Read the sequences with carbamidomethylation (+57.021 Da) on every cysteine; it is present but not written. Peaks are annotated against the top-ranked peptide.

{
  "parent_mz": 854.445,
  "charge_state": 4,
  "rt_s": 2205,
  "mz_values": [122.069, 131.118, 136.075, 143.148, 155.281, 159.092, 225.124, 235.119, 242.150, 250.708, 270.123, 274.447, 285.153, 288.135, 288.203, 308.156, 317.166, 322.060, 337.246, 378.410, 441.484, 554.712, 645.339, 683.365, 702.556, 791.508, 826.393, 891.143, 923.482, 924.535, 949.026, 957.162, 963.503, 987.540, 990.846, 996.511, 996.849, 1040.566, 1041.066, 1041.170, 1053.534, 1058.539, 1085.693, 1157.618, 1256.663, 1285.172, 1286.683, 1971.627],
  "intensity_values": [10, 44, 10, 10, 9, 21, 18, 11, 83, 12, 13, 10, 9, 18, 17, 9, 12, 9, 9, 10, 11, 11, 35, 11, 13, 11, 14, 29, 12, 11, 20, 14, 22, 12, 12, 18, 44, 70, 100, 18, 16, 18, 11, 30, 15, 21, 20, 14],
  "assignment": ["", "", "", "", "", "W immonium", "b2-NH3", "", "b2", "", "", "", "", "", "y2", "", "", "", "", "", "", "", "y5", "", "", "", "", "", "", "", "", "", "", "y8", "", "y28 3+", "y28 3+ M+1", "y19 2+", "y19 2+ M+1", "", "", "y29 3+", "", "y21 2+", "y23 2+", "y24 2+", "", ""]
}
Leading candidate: LQWTTDTGPTPHPSPSRPVSATITLQPMEIR
Confidence in the match: 0.90
PTMs: none; Chemical formula: C150H240N42O47S; Calculated mass: 3413.7402 Da; Intensity explained: 51%

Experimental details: Peptides were produced with trypsin as the protease. Instrument for these spectra: Q Exactive.